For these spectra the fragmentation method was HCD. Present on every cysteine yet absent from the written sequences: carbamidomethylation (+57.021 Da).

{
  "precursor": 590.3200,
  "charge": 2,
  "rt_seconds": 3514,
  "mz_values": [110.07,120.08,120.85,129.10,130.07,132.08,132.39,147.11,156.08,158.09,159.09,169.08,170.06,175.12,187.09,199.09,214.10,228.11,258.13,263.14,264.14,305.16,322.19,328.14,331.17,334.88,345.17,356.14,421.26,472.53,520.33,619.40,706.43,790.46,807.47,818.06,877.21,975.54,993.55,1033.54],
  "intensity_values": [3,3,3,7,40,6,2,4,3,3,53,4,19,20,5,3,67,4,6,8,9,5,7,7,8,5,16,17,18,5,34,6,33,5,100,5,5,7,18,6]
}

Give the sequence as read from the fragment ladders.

The precursor ion at m/z 590.3200 carries charge 2+, so its neutral mass is 1178.625 Da.

y series, C-terminal residue first, counted from water plus a proton (19.018):
y1 175.12: +156.10 = R
y2 322.19: +147.07 = F
y3 421.26: +99.07 = V
y4 520.33: +99.07 = V
y5 619.40: +99.07 = V
y6 706.43: +87.03 = S
y7 807.47: +101.04 = T
y8 993.55: +186.08 = W
Remaining mass between the last y ion and MH+: 186.08 = W

Result: WWTSVVVFR, 1178.624 Da (calculated).

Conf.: very strong, 99%
Peak assignments: y7 807.47; imm(W) 159.09; y4 520.33; y6 706.43; y1 175.12; y8 993.55; y3 421.26; a2 345.17; y2 322.19; y8-H2O 975.54; y5 619.40; y2-NH3 305.16; y1-NH3 158.09; imm(F) 120.08